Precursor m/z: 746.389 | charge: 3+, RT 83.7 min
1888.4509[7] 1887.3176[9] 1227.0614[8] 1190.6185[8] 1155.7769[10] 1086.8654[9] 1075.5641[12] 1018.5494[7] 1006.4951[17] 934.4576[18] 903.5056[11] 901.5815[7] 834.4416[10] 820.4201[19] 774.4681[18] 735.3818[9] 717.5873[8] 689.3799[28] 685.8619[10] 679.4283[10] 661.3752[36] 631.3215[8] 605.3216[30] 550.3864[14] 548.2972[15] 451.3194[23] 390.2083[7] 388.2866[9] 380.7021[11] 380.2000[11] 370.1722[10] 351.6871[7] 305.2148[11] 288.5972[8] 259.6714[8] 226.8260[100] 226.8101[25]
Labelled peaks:
305.2148	tag ion
689.3799	b(4)
735.3818	y(6)
820.4201	b(5)
834.4416	y(7)
934.4576	b(6)
1006.4951	y(9)
1190.6185	y(11)
First choice: (+304.21)-DTPAMNIAIGDVAVENFR
Confidence in the match: fairly confident, 90%
Elemental formula: C91[13C]7H158N24[15N]2O31S
Source protein: Putative lipoprotein (Bd0296, Q6MR05)
Protein's organism: Bdellovibrio bacteriovorus

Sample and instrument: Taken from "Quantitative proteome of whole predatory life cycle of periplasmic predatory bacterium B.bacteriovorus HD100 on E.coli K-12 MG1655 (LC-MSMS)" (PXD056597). This sample is of Bdellovibrio bacteriovorus HD100 origin. Enzyme: trypsin. The peptides were measured on Orbitrap Fusion Lumos.